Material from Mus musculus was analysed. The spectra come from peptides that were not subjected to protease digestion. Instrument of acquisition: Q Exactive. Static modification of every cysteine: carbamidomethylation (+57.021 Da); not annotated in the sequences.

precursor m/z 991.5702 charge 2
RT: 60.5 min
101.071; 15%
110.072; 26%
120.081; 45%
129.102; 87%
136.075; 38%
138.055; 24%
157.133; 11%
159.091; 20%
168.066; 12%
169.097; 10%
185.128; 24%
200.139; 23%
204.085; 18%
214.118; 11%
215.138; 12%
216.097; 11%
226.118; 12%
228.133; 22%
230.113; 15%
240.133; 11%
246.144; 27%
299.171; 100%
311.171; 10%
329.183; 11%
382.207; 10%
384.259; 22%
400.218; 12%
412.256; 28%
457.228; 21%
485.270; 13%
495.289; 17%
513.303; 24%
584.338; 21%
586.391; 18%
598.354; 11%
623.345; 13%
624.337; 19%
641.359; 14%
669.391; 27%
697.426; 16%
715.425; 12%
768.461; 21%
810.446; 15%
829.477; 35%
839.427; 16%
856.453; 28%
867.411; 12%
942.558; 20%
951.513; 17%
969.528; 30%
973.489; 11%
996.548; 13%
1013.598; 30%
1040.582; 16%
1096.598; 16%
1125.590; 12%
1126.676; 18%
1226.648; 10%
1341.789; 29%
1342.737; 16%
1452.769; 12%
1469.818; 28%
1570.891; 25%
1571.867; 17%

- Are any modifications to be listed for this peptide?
  No, none.

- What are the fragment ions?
    246.144 y2
  586.391 y5
  715.425 y6
  829.477 y7
  942.558 y8
  1013.598 y9
  1126.676 y10
  1341.789 y12
  1469.818 y13
  1570.891 y14
  185.128 b2
  299.171 b3
  412.256 b4
  513.303 b5
  641.359 b6
  856.453 b8
  969.528 b9
  1040.582 b10
  228.133 y2-H2O
  697.426 y6-H2O
  495.289 b5-H2O
  623.345 b6-H2O
  624.337 b6-NH3
  839.427 b8-NH3
  951.513 b9-H2O
  810.446 b15-H2O^2+
  157.133 a2
  384.259 a4
  214.118 internal VN
  215.138 internal LT
  216.097 internal QS
  230.113 internal TQ
  311.171 internal NLT-H2O
  329.183 internal NLT
  400.218 internal ANLT
  485.270 internal LNEK
  101.071 immonium Q

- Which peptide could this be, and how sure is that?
  LANLTQSQIALNEKLVNL (99%)

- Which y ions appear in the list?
  y2, y5, y6, y7, y8, y9, y10, y12, y13 and y14.

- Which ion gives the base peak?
  The signal at m/z 299.171 corresponds to b3, namely the first 3 residues (LAN), charge 1+.